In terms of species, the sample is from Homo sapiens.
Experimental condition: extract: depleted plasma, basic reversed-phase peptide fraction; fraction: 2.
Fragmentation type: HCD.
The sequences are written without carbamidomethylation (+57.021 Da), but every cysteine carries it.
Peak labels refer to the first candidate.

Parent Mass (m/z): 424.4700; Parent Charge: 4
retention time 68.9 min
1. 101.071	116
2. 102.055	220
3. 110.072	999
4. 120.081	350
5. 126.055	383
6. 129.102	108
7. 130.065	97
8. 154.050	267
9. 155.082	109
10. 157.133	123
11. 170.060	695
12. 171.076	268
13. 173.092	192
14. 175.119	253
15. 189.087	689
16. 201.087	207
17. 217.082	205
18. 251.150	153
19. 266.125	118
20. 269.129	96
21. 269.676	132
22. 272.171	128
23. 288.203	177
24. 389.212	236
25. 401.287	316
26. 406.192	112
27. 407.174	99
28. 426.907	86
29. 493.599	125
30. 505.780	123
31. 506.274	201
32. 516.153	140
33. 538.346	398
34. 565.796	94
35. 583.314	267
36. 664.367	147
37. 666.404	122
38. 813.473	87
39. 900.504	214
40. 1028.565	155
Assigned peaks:
175.119	y1
288.203	y2
401.287	y3
538.346	y4
269.676	y4 2+
666.404	y5
813.473	y6
900.504	y7
1028.565	y8
583.314	y9 2+
389.212	y9 3+
426.907	y10 3+
493.599	y12 3+
217.082	b2
505.780	y8-H2O 2+
506.274	y8-NH3 2+
189.087	a2
173.092	EA-CO internal
201.087	EA internal
251.150	IH internal
266.125	HQ internal
101.071	immonium Q
102.055	immonium E
110.072	immonium H
120.081	immonium F
Assignment: SEAEIHQSFQHLLR
How sure: near certain, 99%
Modifications: none
Elemental formula: C74H115N23O23
Calculated monoisotopic mass: 1693.8536 Da
Mass error: -1.6 ppm
From protein: Alpha-1-antichymotrypsin (SERPINA3, P01011)
Precursor neutral mass: 1693.851 Da